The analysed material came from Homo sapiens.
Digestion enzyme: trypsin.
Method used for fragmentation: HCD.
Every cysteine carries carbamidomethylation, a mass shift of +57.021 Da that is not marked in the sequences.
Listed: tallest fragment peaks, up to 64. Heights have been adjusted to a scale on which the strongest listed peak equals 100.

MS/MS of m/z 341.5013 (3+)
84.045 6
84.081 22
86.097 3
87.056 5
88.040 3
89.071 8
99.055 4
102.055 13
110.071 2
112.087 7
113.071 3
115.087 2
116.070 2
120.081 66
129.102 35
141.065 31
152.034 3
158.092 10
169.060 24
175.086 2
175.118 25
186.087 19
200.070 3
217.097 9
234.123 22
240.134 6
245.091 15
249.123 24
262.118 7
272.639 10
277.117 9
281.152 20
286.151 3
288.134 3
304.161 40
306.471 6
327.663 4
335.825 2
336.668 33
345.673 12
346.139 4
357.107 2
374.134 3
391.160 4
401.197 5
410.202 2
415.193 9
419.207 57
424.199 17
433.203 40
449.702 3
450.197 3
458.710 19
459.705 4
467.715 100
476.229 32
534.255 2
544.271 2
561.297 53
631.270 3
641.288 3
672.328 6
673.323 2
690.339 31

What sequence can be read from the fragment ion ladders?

The precursor m/z of 341.5013 at charge 3+ translates to a neutral mass of 1021.482 Da.

The y ions, taken from the C-terminus, build up from water plus a proton (19.018):
y1 175.118: +156.100 = R
y2 304.161: +129.043 = E
y3 433.203: +129.042 = E
y4 561.297: +128.094 = K
y5 690.339: +129.042 = E
MH+ - last y ion: 332.15 = an unresolved gap

These steps get as far as <gap 332.15>EKEER, leaving the gaps open.

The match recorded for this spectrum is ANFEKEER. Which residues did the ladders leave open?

332.15 Da is ANF, whose residues add up to 332.148.
Peptide mass: 1021.483 Da (calculated).

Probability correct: 99%
Peak identities: 175.118 is y1; 304.161 is y2; 433.203 is y3; 561.297 is y4; 281.152 is y4^2; 690.339 is y5; 345.673 is y5^2; 419.207 is y6^2; 476.229 is y7^2; 186.087 is b2; 286.151 is y2-H2O; 415.193 is y3-H2O; 544.271 is y4-NH3; 272.639 is y4-NH3^2; 672.328 is y5-H2O; 336.668 is y5-H2O^2; 410.202 is y6-H2O^2; 467.715 is y7-NH3^2; 169.060 is b2-NH3; 158.092 is a2; 335.825 is parent-NH3^3; 234.123 is internal NF-CO; 249.123 is internal FE-CO; 262.118 is internal NF; 277.117 is internal FE; 391.160 is internal NFE; 534.255 is internal FEKE; 84.045 is Imm-E-H2O; 84.081 is Imm-K-NH3; 87.056 is Imm-N; 102.055 is Imm-E; 112.087 is Imm-R-NH3; 120.081 is Imm-F